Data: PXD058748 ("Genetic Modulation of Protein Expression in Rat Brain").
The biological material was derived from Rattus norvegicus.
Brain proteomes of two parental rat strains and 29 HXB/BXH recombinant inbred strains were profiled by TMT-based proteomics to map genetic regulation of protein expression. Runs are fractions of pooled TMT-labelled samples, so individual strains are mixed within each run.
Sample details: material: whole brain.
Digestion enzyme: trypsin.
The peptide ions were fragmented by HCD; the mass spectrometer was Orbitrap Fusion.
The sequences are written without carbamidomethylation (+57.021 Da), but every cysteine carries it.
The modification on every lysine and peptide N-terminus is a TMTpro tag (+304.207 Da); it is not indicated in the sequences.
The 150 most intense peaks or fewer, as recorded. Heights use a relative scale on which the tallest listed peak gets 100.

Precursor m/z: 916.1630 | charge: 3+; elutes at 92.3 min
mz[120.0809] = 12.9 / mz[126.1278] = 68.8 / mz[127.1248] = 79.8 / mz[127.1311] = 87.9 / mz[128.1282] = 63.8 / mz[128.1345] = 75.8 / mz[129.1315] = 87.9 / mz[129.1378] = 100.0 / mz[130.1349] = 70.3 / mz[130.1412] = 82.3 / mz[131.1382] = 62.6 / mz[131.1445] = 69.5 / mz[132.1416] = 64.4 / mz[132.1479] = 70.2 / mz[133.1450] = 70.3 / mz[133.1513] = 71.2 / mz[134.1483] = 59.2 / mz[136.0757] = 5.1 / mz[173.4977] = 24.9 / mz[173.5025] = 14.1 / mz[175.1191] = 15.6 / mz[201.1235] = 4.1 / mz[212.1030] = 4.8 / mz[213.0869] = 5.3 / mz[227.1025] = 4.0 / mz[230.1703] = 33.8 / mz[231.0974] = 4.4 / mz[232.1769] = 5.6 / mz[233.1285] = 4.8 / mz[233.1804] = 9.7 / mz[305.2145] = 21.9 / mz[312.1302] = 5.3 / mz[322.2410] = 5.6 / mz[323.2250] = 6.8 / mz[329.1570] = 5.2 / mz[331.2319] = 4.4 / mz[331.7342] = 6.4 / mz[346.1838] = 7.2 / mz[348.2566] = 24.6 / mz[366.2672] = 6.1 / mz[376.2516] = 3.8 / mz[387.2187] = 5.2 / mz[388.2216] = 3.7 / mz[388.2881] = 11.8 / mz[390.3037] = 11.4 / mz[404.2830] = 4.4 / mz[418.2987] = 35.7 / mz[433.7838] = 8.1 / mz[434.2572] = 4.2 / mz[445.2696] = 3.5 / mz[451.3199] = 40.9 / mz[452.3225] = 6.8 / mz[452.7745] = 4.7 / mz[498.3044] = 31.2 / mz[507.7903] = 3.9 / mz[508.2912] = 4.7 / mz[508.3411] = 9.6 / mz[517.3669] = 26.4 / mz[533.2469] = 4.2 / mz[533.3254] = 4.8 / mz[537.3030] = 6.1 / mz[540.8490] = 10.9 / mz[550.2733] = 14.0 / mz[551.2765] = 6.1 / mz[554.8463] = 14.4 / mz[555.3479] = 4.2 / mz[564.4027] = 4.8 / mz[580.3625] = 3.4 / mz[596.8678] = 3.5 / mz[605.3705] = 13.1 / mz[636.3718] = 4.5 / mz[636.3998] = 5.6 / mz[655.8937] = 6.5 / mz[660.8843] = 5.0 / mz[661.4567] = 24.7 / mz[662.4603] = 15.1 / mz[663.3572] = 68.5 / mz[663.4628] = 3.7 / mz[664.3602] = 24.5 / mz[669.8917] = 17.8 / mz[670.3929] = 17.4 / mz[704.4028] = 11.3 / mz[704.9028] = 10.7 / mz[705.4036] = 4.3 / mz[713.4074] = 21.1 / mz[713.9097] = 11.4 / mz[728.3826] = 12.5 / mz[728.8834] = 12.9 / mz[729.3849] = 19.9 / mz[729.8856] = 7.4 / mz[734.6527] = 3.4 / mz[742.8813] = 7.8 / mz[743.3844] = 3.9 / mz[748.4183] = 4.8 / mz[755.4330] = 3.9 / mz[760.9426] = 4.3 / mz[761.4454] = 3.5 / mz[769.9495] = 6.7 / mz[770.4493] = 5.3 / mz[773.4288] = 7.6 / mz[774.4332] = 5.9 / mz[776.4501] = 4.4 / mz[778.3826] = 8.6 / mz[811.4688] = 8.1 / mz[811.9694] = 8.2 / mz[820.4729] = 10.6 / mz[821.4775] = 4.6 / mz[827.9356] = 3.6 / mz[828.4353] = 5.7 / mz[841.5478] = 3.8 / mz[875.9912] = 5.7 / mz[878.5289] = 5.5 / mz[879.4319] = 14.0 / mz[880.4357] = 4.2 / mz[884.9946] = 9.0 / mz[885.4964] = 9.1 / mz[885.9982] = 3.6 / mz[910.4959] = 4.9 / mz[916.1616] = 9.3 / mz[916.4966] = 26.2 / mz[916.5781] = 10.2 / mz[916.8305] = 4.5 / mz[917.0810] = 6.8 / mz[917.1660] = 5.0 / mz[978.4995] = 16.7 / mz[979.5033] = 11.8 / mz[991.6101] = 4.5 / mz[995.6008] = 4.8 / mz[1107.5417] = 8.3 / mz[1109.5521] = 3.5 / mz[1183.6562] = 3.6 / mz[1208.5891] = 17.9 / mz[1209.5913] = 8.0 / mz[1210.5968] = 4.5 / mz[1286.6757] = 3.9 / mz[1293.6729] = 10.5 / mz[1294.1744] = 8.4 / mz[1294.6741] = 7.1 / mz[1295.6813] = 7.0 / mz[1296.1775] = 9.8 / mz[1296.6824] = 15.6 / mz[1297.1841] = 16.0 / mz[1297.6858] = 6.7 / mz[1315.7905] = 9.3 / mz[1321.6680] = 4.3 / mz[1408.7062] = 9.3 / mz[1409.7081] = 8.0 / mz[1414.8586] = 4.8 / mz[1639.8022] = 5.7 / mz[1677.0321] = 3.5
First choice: KEEITESLTEVTDIGFGNR
Confidence in the match: 99%
Mass error: -0.4 ppm
Order taken from the database: K1-E2, G15-F16, G17-N18
Explained peaks:
m/z 120.0809: immonium F
m/z 126.1278: reporter ion
m/z 127.1248: reporter ion
m/z 127.1311: reporter ion
m/z 128.1282: reporter ion
m/z 128.1345: reporter ion
m/z 129.1315: reporter ion
m/z 129.1378: reporter ion
m/z 130.1349: reporter ion
m/z 130.1412: reporter ion
m/z 131.1382: reporter ion
m/z 131.1445: reporter ion
m/z 132.1416: reporter ion
m/z 132.1479: reporter ion
m/z 133.1450: reporter ion
m/z 133.1513: reporter ion
m/z 134.1483: reporter ion
m/z 175.1191: y1+
m/z 305.2145: cleaved tag
m/z 329.1570: y3-NH3+
m/z 346.1838: y3+
m/z 433.7838: b2++
m/z 498.3044: b3++
m/z 533.2469: y5-NH3+
m/z 550.2733: y5+
m/z 551.2765: y5+ iso1
m/z 554.8463: b4++
m/z 555.3479: b4++ iso1
m/z 605.3705: b5++
m/z 660.8843: b6-H2O++
m/z 663.3572: y6+
m/z 664.3602: y6+ iso1
m/z 669.8917: b6++
m/z 670.3929: b6++ iso1
m/z 704.4028: b7-H2O++
m/z 704.9028: b7-H2O++ iso1
m/z 705.4036: b7-H2O++ iso2
m/z 713.4074: b7++
m/z 713.9097: b7++ iso1
m/z 760.9426: b8-H2O++
m/z 761.4454: b8-H2O++ iso1
m/z 769.9495: b8++
m/z 770.4493: b8++ iso1
m/z 778.3826: y7+
m/z 811.4688: b9-H2O++
m/z 811.9694: b9-H2O++ iso1
m/z 820.4729: b9++
m/z 875.9912: b10-H2O++
m/z 879.4319: y8+
m/z 880.4357: y8+ iso1
m/z 884.9946: b10++
m/z 885.4964: b10++ iso1
m/z 885.9982: b10++ iso2
m/z 910.4959: precursor-NH3+++
m/z 916.1616: precursor+++
m/z 916.4966: precursor+++ iso1
m/z 916.8305: precursor+++ iso2
m/z 917.1660: precursor+++ iso3
m/z 978.4995: y9+
m/z 979.5033: y9+ iso1
m/z 995.6008: b3+
m/z 1107.5417: y10+
m/z 1208.5891: y11+
m/z 1209.5913: y11+ iso1
m/z 1210.5968: y11+ iso2
m/z 1286.6757: b18++
m/z 1321.6680: y12+
m/z 1408.7062: y13+
m/z 1409.7081: y13+ iso1
Probably mixed in: IVPNILLEQGK/2 at m/z 916.58, with y1+ 451.3199, y2+ 508.3411, b2+ 517.3669, y3+ 636.3998, b5+ 841.5478, y5+ 878.5289, y6+ 991.6101, y9+ 1315.7905, y10+ 1414.8586